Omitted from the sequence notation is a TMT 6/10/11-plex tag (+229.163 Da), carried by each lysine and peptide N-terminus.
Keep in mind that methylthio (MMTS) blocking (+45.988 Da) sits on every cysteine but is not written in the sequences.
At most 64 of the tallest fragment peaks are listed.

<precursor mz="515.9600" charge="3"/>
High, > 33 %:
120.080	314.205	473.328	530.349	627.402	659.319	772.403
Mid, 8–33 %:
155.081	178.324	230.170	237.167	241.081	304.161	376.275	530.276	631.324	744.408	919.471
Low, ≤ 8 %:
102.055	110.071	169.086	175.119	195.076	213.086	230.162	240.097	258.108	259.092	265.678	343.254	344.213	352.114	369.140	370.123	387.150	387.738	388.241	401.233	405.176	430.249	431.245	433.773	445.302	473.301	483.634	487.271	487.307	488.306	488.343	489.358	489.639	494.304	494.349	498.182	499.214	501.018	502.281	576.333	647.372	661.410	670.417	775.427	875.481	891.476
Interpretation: NGEEIFPGPK (confidence 99%)
PTMs: only the fixed ones
Molecular formula: C65[13C]8H114N14[15N]2O20
Calculated monoisotopic mass: 1544.8604 Da
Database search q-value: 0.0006
Protein: Myosin-binding protein C, slow-type (Mybpc1, A0A571BEN1)
Order not fixed by the main ion series: none
Explained peaks:
  102.06 imm E
  120.08 imm F
  155.08 int. PG
  230.17 intact tag
  237.17 y2(2+)
  241.08 int. EE-H2O
  259.09 int. EE
  265.68 y3(2+)
  314.21 y4(2+)
  344.21 b1
  376.28 y1
  387.74 y5(2+)
  401.23 b2
  473.33 y2
  502.28 a3
  530.28 b3
  530.35 y3
  627.40 y4
  631.32 a4
  659.32 b4
  744.41 a5
  772.40 b5
  891.48 a6
  919.47 b6

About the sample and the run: Material from Mus musculus was analysed. Sample details: strain: C57BL/6J; material: quadriceps muscle; extract: TiO2 phosphopeptide enrichment (acetyl-lysine flow-through); sex: female; mixed groups: young, aged, aged + Corylin, pooled reference. Proteolysis was carried out with trypsin. The peptides were measured on Orbitrap Fusion Lumos.